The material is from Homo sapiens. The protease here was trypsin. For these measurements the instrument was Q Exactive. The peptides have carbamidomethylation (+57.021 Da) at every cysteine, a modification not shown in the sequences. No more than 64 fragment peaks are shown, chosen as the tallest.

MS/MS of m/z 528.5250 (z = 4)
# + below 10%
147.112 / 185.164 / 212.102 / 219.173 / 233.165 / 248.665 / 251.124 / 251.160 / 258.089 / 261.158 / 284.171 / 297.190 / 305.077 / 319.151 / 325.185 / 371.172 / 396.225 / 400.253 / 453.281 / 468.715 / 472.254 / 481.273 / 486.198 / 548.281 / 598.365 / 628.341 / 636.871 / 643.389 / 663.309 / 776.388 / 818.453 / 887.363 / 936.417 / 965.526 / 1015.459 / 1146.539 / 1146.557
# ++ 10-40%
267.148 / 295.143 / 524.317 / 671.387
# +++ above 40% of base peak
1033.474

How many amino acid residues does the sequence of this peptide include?
The peptide has 18 residues.

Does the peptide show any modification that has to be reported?
The answer is no.

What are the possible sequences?
AKGPGLFFFLPCLDTYHK
Match confidence: 99%

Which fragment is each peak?
147.112 -> y1 | 212.102 -> GPG internal | 233.165 -> LF-CO internal | 258.089 -> PC internal | 261.158 -> LF internal | 267.148 -> y2-NH3 | 284.171 -> y2 | 295.143 -> FF internal | 325.185 -> GPGL internal | 371.172 -> LPC internal | 468.715 -> y7²⁺ | 486.198 -> PCLD internal | 524.317 -> b6 | 548.281 -> y4 | 643.389 -> a7 | 663.309 -> y5 | 671.387 -> b7 | 776.388 -> y6 | 818.453 -> b8 | 936.417 -> y7 | 965.526 -> b9 | 1015.459 -> y8-H2O | 1033.474 -> y8 | 1146.557 -> y9

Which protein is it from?
Podocin (NPHS2, Q9NP85), residues 147 to 164.

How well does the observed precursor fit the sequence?
The calculated m/z comes out at 528.5250, for an error of -0.1 ppm.

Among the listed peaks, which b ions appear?
b6, b7, b8 and b9.